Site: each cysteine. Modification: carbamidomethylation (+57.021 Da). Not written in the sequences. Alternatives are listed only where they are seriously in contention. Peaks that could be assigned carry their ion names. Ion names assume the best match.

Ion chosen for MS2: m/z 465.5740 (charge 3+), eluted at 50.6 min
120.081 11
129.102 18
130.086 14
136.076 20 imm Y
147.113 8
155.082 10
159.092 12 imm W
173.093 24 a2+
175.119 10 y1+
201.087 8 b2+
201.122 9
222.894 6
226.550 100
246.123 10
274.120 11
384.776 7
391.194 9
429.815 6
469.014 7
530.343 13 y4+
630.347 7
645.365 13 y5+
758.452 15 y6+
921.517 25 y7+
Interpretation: AESWYLDINKR
Estimated confidence: 99%
PTMs: none
Formula: C63H95N17O19
Intensity explained: 37%
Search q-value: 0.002
Measured neutral mass: 1393.700 Da
Residues whose order the peaks leave open: A1-E2, S3-W4, I8-K10

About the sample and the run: Sample from Fomitopsis pinicola. Proteins were cut into peptides with trypsin. Note that the instrument was Orbitrap Exploris 480.